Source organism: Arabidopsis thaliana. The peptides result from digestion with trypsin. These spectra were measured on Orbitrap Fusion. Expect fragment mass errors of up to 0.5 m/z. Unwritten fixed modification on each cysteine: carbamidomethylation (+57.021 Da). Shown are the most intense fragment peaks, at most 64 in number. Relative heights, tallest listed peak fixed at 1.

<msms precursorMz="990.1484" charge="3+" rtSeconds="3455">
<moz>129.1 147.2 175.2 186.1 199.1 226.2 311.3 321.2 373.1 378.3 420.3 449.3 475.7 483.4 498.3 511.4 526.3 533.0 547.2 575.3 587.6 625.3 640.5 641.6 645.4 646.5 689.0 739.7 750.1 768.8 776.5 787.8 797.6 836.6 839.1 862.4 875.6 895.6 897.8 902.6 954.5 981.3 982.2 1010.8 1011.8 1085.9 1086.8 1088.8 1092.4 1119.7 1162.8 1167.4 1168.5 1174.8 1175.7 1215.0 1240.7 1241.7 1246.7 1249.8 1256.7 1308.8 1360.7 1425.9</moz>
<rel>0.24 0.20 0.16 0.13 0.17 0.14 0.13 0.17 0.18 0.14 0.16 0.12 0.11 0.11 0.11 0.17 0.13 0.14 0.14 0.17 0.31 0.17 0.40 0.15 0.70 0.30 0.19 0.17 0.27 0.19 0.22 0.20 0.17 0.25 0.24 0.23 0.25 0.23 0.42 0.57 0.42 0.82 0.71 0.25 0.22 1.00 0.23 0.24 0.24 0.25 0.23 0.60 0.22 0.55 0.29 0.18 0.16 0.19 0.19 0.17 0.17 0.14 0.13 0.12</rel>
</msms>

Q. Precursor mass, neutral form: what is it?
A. First m/z − 1.00728, then × 3: 2967.423 Da.

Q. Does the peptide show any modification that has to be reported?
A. No.

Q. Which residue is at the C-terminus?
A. That is lysine (K).

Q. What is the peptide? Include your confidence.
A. SRGNPQPVNAAGVESGSDAPTSLMPGLCAK
Conf.: 99%
Lower-ranked matches: none found

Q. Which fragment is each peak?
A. y1 at 147.2, y3 at 378.3, y6 at 645.4, y7 at 776.5, y11 at 1174.8, y13 at 1360.7, b6 at 640.5, b8 at 836.6, b10++ at 511.4, b11++ at 547.2, b12++ at 575.3, b13++ at 625.3, b18++ at 862.4, b19++ at 897.8, b24++ at 1162.8, y1-H2O at 129.1, b2-H2O at 226.2, b6 isotope at 641.6, y6 isotope at 646.5, y11 isotope at 1175.7

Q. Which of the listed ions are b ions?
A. b6, b8, b10, b11, b12, b13, b18, b19 and b24.

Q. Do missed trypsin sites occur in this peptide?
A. n = 1; after R2.